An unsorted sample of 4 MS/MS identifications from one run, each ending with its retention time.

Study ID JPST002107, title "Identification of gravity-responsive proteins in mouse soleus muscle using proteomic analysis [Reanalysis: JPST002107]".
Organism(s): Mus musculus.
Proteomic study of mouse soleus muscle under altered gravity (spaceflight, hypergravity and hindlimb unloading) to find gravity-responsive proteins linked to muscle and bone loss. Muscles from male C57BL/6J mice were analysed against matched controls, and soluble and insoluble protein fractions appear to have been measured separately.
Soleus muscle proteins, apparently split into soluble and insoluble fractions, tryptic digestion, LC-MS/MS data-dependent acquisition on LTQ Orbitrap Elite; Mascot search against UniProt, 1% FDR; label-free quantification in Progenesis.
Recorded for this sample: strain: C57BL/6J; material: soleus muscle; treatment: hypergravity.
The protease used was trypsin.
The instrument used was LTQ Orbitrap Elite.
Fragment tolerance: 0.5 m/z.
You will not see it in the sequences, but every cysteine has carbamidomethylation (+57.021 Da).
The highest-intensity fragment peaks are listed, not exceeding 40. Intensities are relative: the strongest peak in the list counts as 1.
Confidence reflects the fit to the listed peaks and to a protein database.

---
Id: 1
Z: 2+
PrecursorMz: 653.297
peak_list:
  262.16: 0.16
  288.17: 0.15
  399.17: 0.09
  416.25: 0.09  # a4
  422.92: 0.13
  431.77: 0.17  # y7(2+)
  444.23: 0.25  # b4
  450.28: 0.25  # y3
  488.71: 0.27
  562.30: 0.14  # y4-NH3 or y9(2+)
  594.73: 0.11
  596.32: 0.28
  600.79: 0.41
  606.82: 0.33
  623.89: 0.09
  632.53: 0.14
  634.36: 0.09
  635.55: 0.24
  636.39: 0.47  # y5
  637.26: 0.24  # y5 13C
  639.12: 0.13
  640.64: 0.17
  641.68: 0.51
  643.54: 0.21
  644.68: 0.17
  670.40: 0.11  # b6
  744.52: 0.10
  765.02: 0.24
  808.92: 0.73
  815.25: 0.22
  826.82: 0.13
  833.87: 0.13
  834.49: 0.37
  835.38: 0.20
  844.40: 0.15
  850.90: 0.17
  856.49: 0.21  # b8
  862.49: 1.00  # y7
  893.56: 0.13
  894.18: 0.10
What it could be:
- (pyro)-QAFNPEGEFQR | 0.99
Recorded at 65.6 min

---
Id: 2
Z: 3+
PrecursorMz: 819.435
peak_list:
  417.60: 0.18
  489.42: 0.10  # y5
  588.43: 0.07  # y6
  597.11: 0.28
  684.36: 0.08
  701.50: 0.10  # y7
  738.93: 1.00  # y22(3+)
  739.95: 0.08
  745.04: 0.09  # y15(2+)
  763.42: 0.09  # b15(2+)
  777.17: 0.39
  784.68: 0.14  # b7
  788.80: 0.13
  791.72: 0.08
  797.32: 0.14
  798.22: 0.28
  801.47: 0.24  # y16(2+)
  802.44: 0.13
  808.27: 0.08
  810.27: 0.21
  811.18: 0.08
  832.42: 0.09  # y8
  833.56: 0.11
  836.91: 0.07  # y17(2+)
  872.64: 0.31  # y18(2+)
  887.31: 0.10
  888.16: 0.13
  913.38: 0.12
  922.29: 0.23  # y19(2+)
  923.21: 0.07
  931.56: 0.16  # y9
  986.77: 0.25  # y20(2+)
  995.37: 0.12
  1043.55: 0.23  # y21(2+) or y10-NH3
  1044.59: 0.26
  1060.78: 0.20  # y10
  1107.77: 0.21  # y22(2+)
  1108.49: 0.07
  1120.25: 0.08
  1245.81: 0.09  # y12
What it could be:
- (pyro)-QMKNEVAALTAAGKEVMIVGVGEK | 0.99
Recorded at 94.5 min

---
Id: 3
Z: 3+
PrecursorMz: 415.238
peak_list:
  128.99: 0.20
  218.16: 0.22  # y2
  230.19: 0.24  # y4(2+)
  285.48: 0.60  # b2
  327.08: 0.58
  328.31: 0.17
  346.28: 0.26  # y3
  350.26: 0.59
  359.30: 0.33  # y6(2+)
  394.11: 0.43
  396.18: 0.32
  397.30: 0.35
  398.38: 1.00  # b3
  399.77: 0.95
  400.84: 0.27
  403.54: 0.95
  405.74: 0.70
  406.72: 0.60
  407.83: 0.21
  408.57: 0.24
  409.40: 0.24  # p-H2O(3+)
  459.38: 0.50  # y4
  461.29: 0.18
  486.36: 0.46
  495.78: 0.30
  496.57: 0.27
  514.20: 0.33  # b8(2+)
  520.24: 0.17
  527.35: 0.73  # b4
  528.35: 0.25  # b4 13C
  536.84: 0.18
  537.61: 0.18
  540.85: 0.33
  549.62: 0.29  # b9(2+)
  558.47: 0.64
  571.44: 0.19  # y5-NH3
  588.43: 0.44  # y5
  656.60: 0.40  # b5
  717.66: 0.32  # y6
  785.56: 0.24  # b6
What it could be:
- RQLEEEIKAK | 0.99
Recorded at 21.3 min

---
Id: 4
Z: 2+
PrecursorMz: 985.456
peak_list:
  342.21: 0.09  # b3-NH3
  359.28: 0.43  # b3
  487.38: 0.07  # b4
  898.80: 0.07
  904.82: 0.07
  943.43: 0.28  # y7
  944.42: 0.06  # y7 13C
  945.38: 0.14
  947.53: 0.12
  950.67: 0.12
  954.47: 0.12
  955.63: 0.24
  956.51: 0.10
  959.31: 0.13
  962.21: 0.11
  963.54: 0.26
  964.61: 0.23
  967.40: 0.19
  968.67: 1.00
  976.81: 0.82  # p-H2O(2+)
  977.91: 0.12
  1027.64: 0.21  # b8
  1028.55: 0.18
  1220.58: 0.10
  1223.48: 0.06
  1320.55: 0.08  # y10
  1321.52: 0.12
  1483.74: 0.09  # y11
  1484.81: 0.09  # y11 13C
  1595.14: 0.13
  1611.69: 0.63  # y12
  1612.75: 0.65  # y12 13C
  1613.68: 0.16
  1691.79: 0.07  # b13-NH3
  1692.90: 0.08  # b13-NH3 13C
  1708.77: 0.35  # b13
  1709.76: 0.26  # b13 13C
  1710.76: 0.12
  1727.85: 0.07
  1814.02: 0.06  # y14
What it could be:
- RSDKYTFENFQYESR | 0.99
Recorded at 50.0 min